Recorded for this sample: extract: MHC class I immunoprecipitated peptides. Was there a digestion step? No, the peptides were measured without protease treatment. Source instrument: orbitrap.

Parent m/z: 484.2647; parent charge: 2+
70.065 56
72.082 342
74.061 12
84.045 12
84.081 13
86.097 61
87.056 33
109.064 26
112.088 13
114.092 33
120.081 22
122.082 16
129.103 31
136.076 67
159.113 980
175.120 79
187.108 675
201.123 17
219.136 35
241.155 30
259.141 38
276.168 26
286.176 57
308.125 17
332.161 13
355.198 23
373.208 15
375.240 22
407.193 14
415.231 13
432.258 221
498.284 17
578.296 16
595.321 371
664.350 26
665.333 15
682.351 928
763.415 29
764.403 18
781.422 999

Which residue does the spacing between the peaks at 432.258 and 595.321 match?
The step is 163.063; tyrosine (Y) has residue mass 163.063 and matches it.

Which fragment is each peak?
y1 at 175.120, y2 at 276.168, y3 at 375.240, y4 at 432.258, y5 at 595.321, y6 at 682.351, y7 at 781.422, b2 at 187.108, b3 at 286.176, b4 at 373.208, y2-NH3 at 259.141, y4-NH3 at 415.231, y5-NH3 at 578.296, y6-NH3 at 665.333, y7-H2O at 763.415, b4-H2O at 355.198, a2 at 159.113, internal VT at 201.123, internal SYG at 308.125, internal VSYG at 407.193, imm. V at 72.082, imm. T at 74.061, imm. R-NH3 at 112.088, imm. Y at 136.076

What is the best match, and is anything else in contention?
* SVVSYGVTR [99%]

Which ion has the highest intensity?
The peak at m/z 781.422 is y7: the last 7 residues (VSYGVTR), charge 1+.

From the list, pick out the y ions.
y1, y2, y3, y4, y5, y6 and y7.